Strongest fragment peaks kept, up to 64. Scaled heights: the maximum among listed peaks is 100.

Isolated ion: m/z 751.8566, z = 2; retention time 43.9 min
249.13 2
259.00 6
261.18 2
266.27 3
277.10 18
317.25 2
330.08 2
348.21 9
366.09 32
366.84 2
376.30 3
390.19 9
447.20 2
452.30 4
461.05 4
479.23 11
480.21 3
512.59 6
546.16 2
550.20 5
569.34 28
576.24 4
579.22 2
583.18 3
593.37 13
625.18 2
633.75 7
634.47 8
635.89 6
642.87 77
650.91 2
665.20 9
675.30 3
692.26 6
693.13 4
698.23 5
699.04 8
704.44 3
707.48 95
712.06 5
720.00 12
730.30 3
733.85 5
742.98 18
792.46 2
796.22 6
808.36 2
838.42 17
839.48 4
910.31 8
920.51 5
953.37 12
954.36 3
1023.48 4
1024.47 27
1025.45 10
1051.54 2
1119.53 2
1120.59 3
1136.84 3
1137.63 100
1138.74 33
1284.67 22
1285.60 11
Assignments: 366.09 y3+; 479.23 y4+; 550.20 y5+; 665.20 y6+; 796.22 y7+; 910.31 y8+; 1023.48 y9+; 317.25 b1+; 480.21 b2+; 593.37 b3+; 707.48 b4+; 838.42 b5+; 953.37 b6+; 1024.47 b7+; 1137.63 b8+; 1284.67 b9+; 1119.53 b8-H2O+; 1120.59 b8-NH3+; 452.30 a2+; 742.98 prec-H2O++; 839.48 b5+ 13C; 954.36 b6+ 13C; 1025.45 b7+ 13C; 1138.74 b8+ 13C; 1285.60 b9+ 13C
Match: [TMT6plex]-SYLNMDAIM[Oxidation]EA (firm)
Theoretical neutral mass: 1501.6996 Da
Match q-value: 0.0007
Protein: Propionyl-CoA carboxylase alpha chain, mitochondrial (PCCA, P05165)
Position in protein: 120-130
Neutral mass: 1501.699 Da
Order not shown by the fragments: E10-A11

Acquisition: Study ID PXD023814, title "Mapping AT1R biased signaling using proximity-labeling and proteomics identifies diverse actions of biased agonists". The sample was prepared from Homo sapiens. Recorded for this sample: material: cells (streptavidin-enriched proximity-labeled proteins); genotype: doxycycline-inducible AT1R-APEX overexpression; extract: biotin-streptavidin enrichment; method: TMT multiplexed labeling, Orbitrap. The sample was digested using trypsin. Fragmentation mode: CID. Low-resolution MS/MS; allow 0.5 m/z on fragment masses.